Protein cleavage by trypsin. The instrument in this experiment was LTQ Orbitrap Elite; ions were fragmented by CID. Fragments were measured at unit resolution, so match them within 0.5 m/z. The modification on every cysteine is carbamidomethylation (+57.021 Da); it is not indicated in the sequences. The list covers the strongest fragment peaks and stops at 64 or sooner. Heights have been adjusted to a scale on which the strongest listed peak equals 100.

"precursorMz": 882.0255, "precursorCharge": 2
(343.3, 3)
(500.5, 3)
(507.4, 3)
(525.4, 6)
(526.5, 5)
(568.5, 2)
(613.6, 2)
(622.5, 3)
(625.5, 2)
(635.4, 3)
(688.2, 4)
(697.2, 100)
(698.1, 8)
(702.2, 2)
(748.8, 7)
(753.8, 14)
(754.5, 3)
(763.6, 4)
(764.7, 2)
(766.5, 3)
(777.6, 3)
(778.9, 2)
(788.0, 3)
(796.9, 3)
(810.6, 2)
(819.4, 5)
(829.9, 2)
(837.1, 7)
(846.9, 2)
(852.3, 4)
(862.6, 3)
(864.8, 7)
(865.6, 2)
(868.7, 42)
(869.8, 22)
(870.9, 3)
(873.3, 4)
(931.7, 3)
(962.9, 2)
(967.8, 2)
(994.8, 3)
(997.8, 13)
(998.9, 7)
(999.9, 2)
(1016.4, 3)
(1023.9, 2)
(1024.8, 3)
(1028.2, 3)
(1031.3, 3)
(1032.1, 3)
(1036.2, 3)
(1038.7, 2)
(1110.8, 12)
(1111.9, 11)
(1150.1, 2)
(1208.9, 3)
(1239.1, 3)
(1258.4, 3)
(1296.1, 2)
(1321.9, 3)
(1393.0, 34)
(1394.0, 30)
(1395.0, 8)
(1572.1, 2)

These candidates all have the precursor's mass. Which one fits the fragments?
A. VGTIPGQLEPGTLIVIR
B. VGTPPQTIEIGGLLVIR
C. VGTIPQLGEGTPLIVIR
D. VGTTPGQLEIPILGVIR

The answer is A, VGTIPGQLEPGTLIVIR. The b and y ions that match come to 13 for A, 5 for B, 10 for C and 3 for D.

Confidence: high
Identified fragments: y(4) 500.5, y(5) 613.6, y(8) 868.7, y(9) 997.8, y(10) 1110.8, y(13) 1393.0, y(13) 2+ 697.2, y(14) 2+ 753.8, b(6) 525.4, b(8) 766.5, b(6)-H2O 507.4, b(7)-H2O 635.4, b(16)-NH3 1572.1, a(4) 343.3, a(7) 625.5, precursor-H2O 2+ 873.3, y(8) iso1 869.8, y(9) iso1 998.9, y(13) iso1 1394.0